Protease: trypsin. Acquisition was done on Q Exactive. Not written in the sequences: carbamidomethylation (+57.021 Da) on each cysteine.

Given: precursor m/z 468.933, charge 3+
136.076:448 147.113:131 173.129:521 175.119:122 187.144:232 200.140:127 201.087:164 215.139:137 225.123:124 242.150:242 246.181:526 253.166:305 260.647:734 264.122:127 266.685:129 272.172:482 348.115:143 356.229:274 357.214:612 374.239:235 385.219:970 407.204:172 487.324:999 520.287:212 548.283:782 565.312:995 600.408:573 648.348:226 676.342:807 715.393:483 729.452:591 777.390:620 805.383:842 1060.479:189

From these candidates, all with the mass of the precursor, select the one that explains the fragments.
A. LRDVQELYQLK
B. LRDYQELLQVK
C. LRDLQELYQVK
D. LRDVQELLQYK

B. Matched b and y ions stand at 2 for A, 10 for B, 4 for C and 2 for D.

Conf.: 99%
Labelled peaks: 147.11 = y1+, 246.18 = y2+, 374.24 = y3+, 487.32 = y4+, 600.41 = y5+, 729.45 = y6+, 385.22 = b3+, 548.28 = b4+, 676.34 = b5+, 805.38 = b6+, 356.23 = y3-H2O+, 357.21 = y3-NH3+, 253.17 = b2-NH3+, 520.29 = a4+, 648.35 = a5+, 777.39 = a6+, 242.15 = int LQ, 136.08 = Imm-Y